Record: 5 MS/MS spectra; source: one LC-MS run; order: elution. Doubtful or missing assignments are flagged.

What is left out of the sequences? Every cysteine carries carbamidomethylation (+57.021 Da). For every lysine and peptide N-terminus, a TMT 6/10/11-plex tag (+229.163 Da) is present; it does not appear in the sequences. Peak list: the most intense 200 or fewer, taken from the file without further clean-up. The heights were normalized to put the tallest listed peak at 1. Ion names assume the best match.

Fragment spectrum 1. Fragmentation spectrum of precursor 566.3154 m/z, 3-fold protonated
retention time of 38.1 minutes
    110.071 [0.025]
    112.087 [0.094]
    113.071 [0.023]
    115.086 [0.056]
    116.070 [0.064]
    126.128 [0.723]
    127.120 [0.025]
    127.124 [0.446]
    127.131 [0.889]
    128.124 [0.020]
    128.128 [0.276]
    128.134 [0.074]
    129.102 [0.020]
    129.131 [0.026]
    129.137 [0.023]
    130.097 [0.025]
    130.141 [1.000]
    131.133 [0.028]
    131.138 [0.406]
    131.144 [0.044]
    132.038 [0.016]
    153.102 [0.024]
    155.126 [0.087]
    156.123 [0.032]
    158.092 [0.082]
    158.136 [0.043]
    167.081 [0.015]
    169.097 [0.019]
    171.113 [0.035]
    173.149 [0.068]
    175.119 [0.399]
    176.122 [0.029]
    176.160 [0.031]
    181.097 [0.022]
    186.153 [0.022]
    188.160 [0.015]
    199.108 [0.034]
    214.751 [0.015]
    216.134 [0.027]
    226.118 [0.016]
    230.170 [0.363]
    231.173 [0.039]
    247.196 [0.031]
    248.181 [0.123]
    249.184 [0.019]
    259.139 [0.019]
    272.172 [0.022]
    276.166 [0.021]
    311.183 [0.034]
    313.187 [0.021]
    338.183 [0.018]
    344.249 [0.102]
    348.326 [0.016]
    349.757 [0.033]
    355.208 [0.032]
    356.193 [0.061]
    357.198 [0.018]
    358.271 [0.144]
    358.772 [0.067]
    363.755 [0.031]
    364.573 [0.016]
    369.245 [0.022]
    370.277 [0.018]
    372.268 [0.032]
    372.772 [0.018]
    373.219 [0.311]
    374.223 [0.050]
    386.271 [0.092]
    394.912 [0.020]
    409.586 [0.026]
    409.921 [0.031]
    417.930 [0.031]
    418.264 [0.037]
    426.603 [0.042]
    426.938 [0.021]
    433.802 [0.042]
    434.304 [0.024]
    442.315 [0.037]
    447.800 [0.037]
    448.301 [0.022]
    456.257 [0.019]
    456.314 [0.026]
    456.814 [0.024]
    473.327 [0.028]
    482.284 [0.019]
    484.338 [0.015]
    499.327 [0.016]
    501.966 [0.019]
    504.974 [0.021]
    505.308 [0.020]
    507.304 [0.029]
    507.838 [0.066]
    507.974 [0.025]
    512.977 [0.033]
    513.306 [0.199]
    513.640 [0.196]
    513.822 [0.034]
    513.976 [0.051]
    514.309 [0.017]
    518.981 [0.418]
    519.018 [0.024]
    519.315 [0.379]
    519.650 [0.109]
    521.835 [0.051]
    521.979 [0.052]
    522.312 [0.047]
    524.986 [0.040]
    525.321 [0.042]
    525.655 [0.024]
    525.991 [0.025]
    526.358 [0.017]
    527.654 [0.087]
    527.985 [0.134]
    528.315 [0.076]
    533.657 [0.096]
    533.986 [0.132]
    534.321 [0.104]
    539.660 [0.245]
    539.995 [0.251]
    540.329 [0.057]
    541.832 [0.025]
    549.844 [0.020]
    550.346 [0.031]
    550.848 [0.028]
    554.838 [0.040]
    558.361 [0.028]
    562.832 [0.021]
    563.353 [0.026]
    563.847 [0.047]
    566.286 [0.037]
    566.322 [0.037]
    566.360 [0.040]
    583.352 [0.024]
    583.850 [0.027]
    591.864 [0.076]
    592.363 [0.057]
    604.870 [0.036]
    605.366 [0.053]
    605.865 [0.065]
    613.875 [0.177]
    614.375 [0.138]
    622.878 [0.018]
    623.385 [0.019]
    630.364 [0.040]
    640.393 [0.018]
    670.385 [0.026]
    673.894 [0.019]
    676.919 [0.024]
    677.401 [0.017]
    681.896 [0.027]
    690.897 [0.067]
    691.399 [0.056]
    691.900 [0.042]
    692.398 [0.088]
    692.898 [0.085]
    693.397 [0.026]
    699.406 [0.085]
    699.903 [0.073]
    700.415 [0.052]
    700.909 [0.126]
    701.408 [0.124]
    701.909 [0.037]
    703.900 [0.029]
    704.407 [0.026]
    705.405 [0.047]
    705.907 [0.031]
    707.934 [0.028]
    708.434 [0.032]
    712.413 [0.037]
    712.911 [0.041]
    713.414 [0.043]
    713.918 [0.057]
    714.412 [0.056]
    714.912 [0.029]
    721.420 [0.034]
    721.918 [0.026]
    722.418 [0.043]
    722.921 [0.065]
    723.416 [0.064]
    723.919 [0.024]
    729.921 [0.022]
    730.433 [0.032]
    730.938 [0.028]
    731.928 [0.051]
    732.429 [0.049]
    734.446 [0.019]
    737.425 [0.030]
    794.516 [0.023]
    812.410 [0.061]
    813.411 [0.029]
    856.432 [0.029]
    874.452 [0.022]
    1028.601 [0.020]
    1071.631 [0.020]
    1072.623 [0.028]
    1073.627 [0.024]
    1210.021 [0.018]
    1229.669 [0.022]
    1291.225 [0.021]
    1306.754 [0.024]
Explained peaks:
Imm-R-NH3 112.09
reporter ion 126.13
reporter ion 127.12
reporter ion 127.12
reporter ion 127.13
reporter ion 128.12
reporter ion 128.13
reporter ion 128.13
reporter ion 129.13
reporter ion 129.14
reporter ion 130.14
reporter ion 131.13
reporter ion 131.14
reporter ion 131.14
y1-NH3 158.09
y1 175.12
y1 isotope 176.12
intact tag 230.17
intact tag isotope 231.17
y2-NH3 259.14
y2 276.17
y3-H2O 355.21
y3-NH3 356.19
y3-NH3 isotope 357.20
b2-NH3++ 363.76
b2++ 372.27
b2++ isotope 372.77
y3 373.22
y3 isotope 374.22
b1 386.27
b4-NH3++ 447.80
b4-NH3++ isotope 448.30
y4-H3PO4 456.26
b4++ 456.31
b4++ isotope 456.81
b5++ 521.84
internal KPA 526.36
precursor-H3PO4+++ 533.66
precursor-H3PO4+++ isotope 533.99
precursor-H3PO4+++ 2nd isotope 534.32
b6-H2O++ 563.35
b6-NH3++ 563.85
b7-H3PO4++ 613.88
b7-H3PO4++ isotope 614.38
y8-H3PO4 856.43
Best match: RKPAMTT(+79.97)PTR, probability 85%; or RKPAMT(+79.97)TPTR, probability 15%
Bond coverage: 7 of 9
Protein match: Protein SCAF11 (SCAF11, Q99590)
Measured neutral mass: 1695.924 Da

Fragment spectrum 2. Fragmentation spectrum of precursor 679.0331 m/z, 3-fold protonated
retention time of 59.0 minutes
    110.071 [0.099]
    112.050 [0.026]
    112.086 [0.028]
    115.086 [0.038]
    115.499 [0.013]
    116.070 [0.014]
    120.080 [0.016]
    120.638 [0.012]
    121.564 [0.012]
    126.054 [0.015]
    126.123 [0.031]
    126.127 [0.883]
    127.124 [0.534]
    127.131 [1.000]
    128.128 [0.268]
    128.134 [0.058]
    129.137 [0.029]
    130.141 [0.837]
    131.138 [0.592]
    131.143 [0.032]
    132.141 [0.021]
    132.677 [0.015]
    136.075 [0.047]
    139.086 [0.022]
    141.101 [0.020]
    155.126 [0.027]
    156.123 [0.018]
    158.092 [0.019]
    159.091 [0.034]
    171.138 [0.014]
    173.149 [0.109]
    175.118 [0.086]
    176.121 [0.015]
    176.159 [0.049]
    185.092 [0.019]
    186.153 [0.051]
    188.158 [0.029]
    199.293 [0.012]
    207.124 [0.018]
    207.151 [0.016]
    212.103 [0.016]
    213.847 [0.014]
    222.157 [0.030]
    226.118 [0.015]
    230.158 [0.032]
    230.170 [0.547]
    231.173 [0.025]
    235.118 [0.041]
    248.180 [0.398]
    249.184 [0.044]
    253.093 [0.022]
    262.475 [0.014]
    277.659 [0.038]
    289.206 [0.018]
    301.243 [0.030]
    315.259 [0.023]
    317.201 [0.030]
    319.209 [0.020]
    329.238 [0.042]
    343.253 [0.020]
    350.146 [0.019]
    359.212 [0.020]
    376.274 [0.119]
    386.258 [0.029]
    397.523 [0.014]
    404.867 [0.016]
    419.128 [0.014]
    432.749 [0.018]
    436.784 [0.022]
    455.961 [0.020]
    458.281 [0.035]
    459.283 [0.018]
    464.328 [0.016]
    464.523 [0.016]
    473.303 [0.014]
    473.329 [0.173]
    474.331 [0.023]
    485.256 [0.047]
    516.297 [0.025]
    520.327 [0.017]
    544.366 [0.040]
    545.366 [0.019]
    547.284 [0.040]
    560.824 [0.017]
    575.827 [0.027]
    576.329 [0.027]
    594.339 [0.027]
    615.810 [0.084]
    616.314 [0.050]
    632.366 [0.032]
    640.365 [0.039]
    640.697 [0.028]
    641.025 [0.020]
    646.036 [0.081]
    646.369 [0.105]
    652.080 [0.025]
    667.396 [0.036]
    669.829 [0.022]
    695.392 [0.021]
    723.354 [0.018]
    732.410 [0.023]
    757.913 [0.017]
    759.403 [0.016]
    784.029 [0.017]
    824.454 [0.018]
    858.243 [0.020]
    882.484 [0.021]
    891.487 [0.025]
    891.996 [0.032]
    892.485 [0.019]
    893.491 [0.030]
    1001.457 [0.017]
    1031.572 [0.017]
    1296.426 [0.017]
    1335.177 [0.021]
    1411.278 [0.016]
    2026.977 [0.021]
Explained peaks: none
Best match: none found
Measured neutral mass: 2034.077 Da

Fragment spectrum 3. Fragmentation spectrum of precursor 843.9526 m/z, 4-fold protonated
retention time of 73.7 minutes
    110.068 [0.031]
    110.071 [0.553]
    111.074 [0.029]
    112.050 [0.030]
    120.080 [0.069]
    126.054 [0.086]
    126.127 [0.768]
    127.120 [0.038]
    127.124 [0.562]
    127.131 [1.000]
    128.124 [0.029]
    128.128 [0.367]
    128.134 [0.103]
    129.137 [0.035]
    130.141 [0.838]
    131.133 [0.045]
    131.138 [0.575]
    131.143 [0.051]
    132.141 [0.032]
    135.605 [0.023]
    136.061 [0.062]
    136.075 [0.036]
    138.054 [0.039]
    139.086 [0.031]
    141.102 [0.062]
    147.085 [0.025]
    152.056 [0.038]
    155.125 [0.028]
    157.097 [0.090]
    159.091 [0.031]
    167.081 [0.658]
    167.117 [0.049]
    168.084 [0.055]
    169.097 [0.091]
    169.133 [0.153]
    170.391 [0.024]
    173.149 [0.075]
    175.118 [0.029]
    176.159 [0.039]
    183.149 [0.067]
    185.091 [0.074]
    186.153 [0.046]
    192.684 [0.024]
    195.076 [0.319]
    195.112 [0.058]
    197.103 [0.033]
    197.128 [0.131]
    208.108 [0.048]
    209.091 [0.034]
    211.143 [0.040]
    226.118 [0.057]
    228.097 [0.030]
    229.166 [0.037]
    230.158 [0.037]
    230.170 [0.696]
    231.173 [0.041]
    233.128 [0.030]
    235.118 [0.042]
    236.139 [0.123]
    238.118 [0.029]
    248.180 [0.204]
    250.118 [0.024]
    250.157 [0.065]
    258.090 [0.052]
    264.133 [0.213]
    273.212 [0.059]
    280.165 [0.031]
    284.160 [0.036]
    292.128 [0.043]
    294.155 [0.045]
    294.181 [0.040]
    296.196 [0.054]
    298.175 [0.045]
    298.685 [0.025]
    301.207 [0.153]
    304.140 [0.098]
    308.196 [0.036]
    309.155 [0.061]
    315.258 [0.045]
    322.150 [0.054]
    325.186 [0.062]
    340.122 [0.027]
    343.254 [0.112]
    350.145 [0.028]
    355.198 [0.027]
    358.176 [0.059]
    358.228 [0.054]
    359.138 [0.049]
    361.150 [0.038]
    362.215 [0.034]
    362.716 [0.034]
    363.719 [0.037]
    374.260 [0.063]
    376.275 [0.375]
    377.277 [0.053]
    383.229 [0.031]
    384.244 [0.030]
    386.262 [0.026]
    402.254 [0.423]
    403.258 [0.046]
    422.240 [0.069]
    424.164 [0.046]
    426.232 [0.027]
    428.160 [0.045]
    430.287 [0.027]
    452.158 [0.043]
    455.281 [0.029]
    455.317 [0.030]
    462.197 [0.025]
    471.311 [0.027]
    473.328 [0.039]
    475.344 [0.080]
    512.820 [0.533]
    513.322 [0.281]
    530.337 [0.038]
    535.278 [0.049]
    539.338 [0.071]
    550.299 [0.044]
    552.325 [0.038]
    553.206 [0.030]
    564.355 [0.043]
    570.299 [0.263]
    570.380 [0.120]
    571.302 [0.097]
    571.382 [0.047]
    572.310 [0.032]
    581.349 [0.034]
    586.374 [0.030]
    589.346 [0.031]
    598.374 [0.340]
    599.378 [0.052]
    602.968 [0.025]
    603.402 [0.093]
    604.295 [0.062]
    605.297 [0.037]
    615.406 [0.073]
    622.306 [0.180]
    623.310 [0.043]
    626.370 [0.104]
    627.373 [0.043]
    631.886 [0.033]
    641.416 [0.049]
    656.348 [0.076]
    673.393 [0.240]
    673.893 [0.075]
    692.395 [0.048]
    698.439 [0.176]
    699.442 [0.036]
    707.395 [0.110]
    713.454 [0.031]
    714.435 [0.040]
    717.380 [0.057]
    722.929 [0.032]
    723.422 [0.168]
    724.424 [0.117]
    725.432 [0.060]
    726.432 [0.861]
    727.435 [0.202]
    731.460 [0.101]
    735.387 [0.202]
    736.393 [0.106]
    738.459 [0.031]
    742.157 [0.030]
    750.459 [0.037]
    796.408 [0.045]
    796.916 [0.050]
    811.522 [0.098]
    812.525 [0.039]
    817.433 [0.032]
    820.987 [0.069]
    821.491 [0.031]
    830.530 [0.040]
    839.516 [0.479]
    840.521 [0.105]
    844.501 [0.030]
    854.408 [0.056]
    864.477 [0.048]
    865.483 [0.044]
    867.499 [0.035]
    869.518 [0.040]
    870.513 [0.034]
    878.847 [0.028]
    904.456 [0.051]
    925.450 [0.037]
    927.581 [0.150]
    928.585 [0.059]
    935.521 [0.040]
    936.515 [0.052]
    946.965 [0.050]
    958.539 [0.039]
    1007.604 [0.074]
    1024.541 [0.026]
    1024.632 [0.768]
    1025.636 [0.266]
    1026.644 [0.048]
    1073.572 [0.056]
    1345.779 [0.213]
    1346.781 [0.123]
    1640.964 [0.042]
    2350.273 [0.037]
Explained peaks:
Imm-H 110.07
Imm-H isotope 111.07
reporter ion 126.13
reporter ion 127.12
reporter ion 127.12
reporter ion 127.13
reporter ion 128.12
reporter ion 128.13
reporter ion 128.13
reporter ion 129.14
reporter ion 130.14
reporter ion 131.13
reporter ion 131.14
reporter ion 131.14
reporter ion isotope 132.14
internal SP-CO 157.10
internal SP-H2O 167.08
internal PP-CO 167.12
internal SP-H2O isotope 168.08
internal PV-CO 169.13
internal LP-CO 183.15
internal SP 185.09
internal PP 195.11
internal PV 197.13
internal LP 211.14
intact tag 230.17
intact tag isotope 231.17
internal HP 235.12
internal PC 258.09
a1 273.21
internal TPV-H2O 280.17
internal SPV 284.16
internal PPV 294.18
internal PVV 296.20
internal TPV 298.18
b1 301.21
internal PSH-H2O 304.14
internal PSH 322.15
internal PVQ 325.19
internal PCT 359.14
a2 374.26
y1 376.28
y1 isotope 377.28
internal SPVV 383.23
b2-H2O 384.24
b2 402.25
b2 isotope 403.26
internal PPVQ 422.24
internal TPVQ 426.23
a3 471.31
y2 475.34
y7++ 512.82
y7++ isotope 513.32
internal PPVQQ 550.30
a4 570.38
a4 isotope 571.38
y8++ 581.35
y3-NH3 586.37
b4 598.37
b4 isotope 599.38
y3 603.40
y10++ 673.39
y10++ isotope 673.89
a5 698.44
a5 isotope 699.44
y4-H2O 713.45
y4-NH3 714.44
y11++ 722.93
b5 726.43
b5 isotope 727.44
y4 731.46
a6 811.52
a6 isotope 812.53
y13++ 820.99
y13++ isotope 821.49
y5 830.53
b6 839.52
b6 isotope 840.52
y6 927.58
y6 isotope 928.59
y16++ 958.54
y7-NH3 1007.60
y7 1024.63
y7 isotope 1025.64
y7 2nd isotope 1026.64
y10 1345.78
y10 isotope 1346.78
y13 1640.96
Best match: ATPVQLPS(+79.97)PPCTSSPVVPSHPPVQQVK, probability 90%; or ATPVQLPSPPCTSS(+79.97)PVVPSHPPVQQVK, probability 5%
Bond coverage: 17 of 26
Protein match: Nuclear receptor coactivator 6 (NCOA6, Q14686)
Measured neutral mass: 3371.781 Da

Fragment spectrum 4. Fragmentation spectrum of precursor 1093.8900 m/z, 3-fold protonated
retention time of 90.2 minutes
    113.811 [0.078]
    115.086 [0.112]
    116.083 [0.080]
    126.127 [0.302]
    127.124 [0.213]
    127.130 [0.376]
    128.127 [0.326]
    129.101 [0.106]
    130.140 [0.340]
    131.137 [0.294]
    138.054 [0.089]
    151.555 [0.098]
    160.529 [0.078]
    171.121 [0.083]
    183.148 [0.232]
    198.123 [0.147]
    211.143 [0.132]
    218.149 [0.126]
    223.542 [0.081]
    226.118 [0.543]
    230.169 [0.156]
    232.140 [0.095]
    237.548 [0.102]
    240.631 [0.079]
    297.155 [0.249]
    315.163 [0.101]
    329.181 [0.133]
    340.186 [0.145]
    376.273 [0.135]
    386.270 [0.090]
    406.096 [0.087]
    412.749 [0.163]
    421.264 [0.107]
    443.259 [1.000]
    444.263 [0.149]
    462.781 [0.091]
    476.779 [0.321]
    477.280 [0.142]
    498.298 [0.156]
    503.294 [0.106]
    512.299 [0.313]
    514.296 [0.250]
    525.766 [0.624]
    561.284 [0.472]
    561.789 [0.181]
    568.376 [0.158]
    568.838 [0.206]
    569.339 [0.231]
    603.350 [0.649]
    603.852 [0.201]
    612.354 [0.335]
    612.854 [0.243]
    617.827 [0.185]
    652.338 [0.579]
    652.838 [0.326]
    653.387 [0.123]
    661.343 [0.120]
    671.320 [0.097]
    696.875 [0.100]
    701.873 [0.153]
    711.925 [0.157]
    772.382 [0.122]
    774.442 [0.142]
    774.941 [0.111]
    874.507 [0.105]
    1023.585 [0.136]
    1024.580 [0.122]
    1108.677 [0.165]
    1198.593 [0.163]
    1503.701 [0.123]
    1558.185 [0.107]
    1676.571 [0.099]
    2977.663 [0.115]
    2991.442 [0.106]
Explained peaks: none
Best match: not identified
Measured neutral mass: 3278.648 Da

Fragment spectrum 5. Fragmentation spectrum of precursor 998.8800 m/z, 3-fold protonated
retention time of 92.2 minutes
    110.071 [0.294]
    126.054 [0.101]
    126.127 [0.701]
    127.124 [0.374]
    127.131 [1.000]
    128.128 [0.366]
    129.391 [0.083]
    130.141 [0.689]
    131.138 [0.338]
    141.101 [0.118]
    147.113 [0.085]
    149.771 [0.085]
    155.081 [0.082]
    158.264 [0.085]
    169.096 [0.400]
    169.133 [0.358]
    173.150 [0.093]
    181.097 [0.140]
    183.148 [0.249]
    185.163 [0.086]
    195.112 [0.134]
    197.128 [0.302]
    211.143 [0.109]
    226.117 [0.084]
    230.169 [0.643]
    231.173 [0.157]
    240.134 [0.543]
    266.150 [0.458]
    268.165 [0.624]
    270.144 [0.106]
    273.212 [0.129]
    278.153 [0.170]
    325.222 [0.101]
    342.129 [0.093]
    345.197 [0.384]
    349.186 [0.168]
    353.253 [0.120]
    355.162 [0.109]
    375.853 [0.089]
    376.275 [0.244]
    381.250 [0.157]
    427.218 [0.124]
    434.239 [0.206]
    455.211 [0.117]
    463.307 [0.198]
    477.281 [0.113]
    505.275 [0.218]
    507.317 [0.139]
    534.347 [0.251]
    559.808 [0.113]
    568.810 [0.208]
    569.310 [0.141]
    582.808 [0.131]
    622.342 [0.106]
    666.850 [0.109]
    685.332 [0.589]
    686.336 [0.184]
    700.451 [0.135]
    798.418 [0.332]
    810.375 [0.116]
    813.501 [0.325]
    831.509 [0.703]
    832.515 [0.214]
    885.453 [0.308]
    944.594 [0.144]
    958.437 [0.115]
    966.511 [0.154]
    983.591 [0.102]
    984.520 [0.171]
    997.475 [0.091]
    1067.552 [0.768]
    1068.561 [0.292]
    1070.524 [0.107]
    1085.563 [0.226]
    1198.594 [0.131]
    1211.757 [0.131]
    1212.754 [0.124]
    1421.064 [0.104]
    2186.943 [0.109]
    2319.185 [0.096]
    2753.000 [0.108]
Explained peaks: none
Best match: no reliable match
Measured neutral mass: 2993.618 Da

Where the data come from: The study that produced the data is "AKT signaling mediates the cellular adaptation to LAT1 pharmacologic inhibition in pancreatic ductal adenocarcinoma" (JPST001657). The sample derives from Homo sapiens. The peptides result from digestion with trypsin. Recorded on Q Exactive.